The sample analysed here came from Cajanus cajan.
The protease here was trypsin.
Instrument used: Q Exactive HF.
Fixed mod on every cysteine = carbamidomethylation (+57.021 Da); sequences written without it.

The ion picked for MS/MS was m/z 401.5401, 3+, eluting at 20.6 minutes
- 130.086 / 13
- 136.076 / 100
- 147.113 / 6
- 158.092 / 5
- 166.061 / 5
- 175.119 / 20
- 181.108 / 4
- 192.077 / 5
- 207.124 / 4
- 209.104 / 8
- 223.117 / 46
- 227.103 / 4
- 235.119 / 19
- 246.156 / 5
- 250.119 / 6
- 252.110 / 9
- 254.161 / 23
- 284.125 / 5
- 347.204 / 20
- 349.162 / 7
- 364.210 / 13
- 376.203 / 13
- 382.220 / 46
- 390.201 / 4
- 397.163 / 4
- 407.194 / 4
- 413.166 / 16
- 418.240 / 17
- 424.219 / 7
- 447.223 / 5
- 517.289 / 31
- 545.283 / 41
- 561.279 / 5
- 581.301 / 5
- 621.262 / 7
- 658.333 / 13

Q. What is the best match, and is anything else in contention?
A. RPQYPHNYK 99%

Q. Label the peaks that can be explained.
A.
ion	m/z
y1	147.11
y3	424.22
y4	561.28
y5	658.33
b2	254.16
b3	382.22
b4	545.28
b6^2+	390.20
b7^2+	447.22
y1-NH3	130.09
y3-NH3	407.19
b3-H2O	364.21
a4	517.29
PH-CO internal	207.12
PH internal	235.12
HN internal	252.11
PHN internal	349.16
immonium Y	136.08

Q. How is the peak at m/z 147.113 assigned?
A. The ion y1 gives the peak at m/z 147.113; it corresponds to the last residue (K), charge 1+.

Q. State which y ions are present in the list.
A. y1, y3, y4 and y5.

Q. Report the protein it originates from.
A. Cellulose synthase-like protein H1 (KK1_034954, A0A151RM83), residues 354 to 362.

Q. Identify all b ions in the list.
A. b2, b3, b4, b6 and b7.